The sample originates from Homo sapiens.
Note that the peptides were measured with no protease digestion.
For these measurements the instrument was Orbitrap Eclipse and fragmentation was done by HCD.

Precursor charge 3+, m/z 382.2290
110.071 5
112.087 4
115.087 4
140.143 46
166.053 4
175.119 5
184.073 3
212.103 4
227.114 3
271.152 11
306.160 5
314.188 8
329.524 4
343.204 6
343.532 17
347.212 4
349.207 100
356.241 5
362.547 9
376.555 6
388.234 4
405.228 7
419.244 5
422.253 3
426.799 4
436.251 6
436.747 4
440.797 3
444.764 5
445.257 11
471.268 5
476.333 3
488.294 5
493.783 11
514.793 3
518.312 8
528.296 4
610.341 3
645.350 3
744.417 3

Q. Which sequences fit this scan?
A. RNISRIMRV [0.99]

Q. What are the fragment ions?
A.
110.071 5 ?
112.087 4 immonium R-17
115.087 4 ?
140.143 46 ?
166.053 4 ?
175.119 5 ?
184.073 3 ?
212.103 4 ?
227.114 3 ?
271.152 11 b(2)
306.160 5 ?
314.188 8 b(5)(2+)
329.524 4 ?
343.204 6 ?
343.532 17 ?
347.212 4 ?
349.207 100 ?
356.241 5 a(3)
362.547 9 ?
376.555 6 prec-17(3+)
388.234 4 ?
405.228 7 y(3)
419.244 5 ?
422.253 3 ?
426.799 4 ?
436.251 6 b(7)(2+)
436.747 4 ?
440.797 3 ?
444.764 5 ?
445.257 11 ?
471.268 5 b(4)
476.333 3 ?
488.294 5 ?
493.783 11 ?
514.793 3 ?
518.312 8 y(4)
528.296 4 ?
610.341 3 b(5)-17
645.350 3 ?
744.417 3 y(6)-17

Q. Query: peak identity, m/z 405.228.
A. Identity of m/z 405.228: y(3) - the last 3 residues (MRV), charge 1+.

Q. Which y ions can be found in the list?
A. y3 and y4.